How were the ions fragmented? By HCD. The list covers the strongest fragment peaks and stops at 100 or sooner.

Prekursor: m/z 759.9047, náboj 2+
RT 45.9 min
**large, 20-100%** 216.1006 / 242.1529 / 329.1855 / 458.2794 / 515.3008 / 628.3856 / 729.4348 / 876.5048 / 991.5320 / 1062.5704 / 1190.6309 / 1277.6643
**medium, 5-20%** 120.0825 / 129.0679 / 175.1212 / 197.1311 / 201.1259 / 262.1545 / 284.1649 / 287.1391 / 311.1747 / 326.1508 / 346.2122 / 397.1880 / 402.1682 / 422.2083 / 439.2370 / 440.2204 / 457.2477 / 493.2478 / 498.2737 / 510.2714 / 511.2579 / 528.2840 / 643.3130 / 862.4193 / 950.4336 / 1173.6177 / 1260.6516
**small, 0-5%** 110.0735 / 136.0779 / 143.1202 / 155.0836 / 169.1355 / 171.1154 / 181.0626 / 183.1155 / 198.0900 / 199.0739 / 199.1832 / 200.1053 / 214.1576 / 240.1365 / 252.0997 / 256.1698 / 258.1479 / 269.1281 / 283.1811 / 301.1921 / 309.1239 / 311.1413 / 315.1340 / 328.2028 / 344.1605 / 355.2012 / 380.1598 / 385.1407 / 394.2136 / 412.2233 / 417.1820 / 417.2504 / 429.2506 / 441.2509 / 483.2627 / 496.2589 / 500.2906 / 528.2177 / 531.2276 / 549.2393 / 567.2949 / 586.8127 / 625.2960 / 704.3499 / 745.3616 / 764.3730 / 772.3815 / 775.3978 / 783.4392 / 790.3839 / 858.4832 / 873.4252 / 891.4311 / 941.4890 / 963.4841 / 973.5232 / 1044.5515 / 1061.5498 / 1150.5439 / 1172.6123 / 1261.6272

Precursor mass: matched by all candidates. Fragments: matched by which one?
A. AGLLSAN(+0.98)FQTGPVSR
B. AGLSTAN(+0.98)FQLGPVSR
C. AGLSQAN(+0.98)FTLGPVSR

C: AGLSQAN(+0.98)FTLGPVSR.

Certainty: high
Matched peaks: y(5) (515.3008), y(10) (1062.5704), y(9) (991.5320), y(7) (729.4348), y(8) (876.5048), y(6) (628.3856), y(11) (1190.6309), y(4) (458.2794), int. SQ (216.1006), y(12) (1277.6643), b(3) (242.1529), b(4) (329.1855), y(2) (262.1545), b(4)-H2O (311.1747), y(1) (175.1212), b(6)-NH3 (511.2579), b(5) (457.2477), b(6) (528.2840), int. LS (201.1259), int. SQAN(+0.98) (402.1682), int. PV (197.1311), b(5)-H2O (439.2370), immonium F (120.0825), int. PVS (284.1649), b(5)-NH3 (440.2204), int. SQA (287.1391), b(7) (643.3130), y(5)-NH3 (498.2737), b(6)-H2O (510.2714), b(2) (129.0679), int. QA (200.1053), int. SQ-H2O (198.0900), int. GLS (258.1479), int. GL-CO (143.1202), a(3) (214.1576), int. SQA-H2O (269.1281), y(10)-H2O (1044.5515), int. LS-H2O (183.1155), b(9)-H2O (873.4252), a(4) (301.1921), b(9) (891.4311), int. GL (171.1154), a(5) (429.2506), int. GP (155.0836), b(7)-H2O (625.2960), a(6) (500.2906), int. QAN(+0.98) (315.1340), int. GLS-H2O (240.1365), y(11)-H2O (1172.6123), int. PV-CO (169.1355), b(8) (790.3839), y(9)-H2O (973.5232), y(11)-H2O++ (586.8127), y(4)-NH3 (441.2509)